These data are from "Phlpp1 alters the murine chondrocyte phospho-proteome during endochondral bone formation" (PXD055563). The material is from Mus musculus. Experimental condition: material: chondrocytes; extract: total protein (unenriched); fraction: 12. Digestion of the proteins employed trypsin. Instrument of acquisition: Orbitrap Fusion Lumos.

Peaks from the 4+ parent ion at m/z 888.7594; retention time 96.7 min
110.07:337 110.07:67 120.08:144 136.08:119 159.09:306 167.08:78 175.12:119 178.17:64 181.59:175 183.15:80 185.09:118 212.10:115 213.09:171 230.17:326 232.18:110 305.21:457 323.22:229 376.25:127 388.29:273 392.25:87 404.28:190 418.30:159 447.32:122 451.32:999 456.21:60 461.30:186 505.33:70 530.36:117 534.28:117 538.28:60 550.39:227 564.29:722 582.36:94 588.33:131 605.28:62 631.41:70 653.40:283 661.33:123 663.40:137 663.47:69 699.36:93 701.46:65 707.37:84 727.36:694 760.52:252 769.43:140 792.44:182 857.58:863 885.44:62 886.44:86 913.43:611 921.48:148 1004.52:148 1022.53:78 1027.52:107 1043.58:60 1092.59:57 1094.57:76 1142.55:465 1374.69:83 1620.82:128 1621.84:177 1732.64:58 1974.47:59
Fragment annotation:
* 451.32 = y1
* 857.58 = y5
* 305.21 = tag ion
* 760.52 = y4
* 550.39 = y2
* 792.44 = b5
* 418.30 = b1
* 921.48 = b6
* 1004.52 = b7-H2O
* 120.08 = immonium F
* 663.40 = b4
* 1022.53 = b7
* 631.41 = int TPK[+304.2071]
* 505.33 = b2
* 663.47 = y3
Possible sequences: {"[+304.2071]-LSSAEETAFQTPK[+304.2071]PSQTPSVPPLVK[+304.2071]": "high"}
Mods: a TMTpro tag on the N-terminus, a TMTpro tag on K13 and a TMTpro tag on K25 | Elemental formula: C142[13C]21H266N32[15N]6O48 | Calculated mass: 3551.0068 Da | Intensity explained: 33% | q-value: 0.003 | From protein: Nucleoporin NDC1 (Ndc1, Q8VCB1) | Location: 405-429 | Observed mass: 3551.008 Da